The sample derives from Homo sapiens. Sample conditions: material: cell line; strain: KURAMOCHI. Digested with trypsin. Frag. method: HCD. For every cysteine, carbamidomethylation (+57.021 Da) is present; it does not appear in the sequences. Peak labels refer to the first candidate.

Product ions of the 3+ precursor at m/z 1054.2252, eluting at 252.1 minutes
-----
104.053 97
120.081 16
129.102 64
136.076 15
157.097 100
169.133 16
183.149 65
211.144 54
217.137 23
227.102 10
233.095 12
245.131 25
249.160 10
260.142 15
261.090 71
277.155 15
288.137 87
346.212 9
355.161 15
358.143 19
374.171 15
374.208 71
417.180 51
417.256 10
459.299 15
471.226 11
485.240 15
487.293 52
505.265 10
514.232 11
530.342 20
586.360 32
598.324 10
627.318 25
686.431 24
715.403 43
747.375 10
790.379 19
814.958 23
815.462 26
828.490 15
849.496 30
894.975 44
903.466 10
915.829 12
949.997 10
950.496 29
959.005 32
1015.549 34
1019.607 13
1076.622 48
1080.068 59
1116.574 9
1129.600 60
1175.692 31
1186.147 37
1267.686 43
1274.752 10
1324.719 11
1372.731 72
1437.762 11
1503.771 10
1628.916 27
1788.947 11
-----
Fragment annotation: 417.256 y3; 530.342 y4; 686.431 y6; 849.496 y7; 1019.607 y9; 1076.622 y10; 1175.692 y11; 1274.752 y12; 1628.916 y15; 814.958 y15^2+; 1788.947 y16; 894.975 y16^2+; 959.005 y17^2+; 1015.549 y18^2+; 1080.068 y19^2+; 1129.600 y20^2+; 1186.147 y21^2+; 1267.686 y22^2+; 157.097 b1; 288.137 b2; 417.180 b3; 514.232 b4; 627.318 b5; 790.379 b6; 903.466 b7; 1372.731 b11; 949.997 y17-H2O^2+; 950.496 y17-NH3^2+; 129.102 a1; 260.142 a2; 183.149 int(PI-CO); 211.144 int(PI); 227.102 int(EP); 233.095 int(ME-CO); 249.160 int(IY-CO); 261.090 int(ME); 277.155 int(IY); 355.161 int(PEQ); 358.143 int(MEP); 374.208 int(PIY); 471.226 int(MEPI); 487.293 int(PIYL); 505.265 int(YLVE); 586.360 int(PIYLV); 715.403 int(PIYLVE); 104.053 M immonium; 136.076 Y immonium; 815.462 y15^2+ isotope
Best match: [Carbamyl]-LMEPIYLVEIQCPEQVVGGIYGVLNRK
Confidence: 99%
PTMs: carbamylation on the N-terminus
Molecular formula: C142H230N36O41S2
Theoretical neutral mass: 3159.6461 Da
Precursor mass error: +2.4 ppm
Explained intensity: 88%
Protein's organism: Homo sapiens
Order not shown by the fragments: P13-Q15, G19-I20, G22-V23, N25-K27